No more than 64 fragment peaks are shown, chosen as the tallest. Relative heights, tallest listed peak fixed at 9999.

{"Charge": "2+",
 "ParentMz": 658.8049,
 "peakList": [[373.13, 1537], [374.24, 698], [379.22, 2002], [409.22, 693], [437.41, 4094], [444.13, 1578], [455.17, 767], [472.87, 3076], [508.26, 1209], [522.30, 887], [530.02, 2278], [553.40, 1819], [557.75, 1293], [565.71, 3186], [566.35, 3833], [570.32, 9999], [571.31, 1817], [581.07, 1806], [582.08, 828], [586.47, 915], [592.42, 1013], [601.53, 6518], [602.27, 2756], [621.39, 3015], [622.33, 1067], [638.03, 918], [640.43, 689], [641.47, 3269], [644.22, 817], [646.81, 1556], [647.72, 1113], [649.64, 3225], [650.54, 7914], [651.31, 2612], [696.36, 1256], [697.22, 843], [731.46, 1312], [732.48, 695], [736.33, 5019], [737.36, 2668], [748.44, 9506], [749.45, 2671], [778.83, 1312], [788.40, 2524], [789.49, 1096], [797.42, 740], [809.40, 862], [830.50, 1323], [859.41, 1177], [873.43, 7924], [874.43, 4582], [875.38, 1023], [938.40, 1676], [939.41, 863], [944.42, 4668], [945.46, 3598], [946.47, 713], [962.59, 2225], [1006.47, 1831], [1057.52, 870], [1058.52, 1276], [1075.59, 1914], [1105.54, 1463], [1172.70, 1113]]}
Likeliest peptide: DAWAHDLEFGR
Confidence: 60%
Next best: DAWAHDIEFGR (35%)
Measured neutral mass: 1315.595 Da
Ions assigned for the first candidate: 373.13 [b3], 379.22 [y3], 437.41 [y7²⁺], 444.13 [b4], 472.87 [y8²⁺], 508.26 [y4], 565.71 [y9²⁺], 601.53 [y10²⁺], 621.39 [y5], 622.33 [y5 M+1], 649.64 [precursor-H2O²⁺], 696.36 [b6], 736.33 [y6], 737.36 [y6 M+1], 809.40 [b7], 873.43 [y7], 874.43 [y7 M+1], 938.40 [b8], 939.41 [b8 M+1], 944.42 [y8], 945.46 [y8 M+1], 1057.52 [a9]

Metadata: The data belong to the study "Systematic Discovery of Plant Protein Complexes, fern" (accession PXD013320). The material is from Ceratopteris richardii. Recorded for this sample: run type: fraction series; material: frond extract; extract: native extract, size exclusion chromatography. Proteolytic enzyme: trypsin. Recorded on Orbitrap Fusion. Fragment tolerance: 0.5 m/z.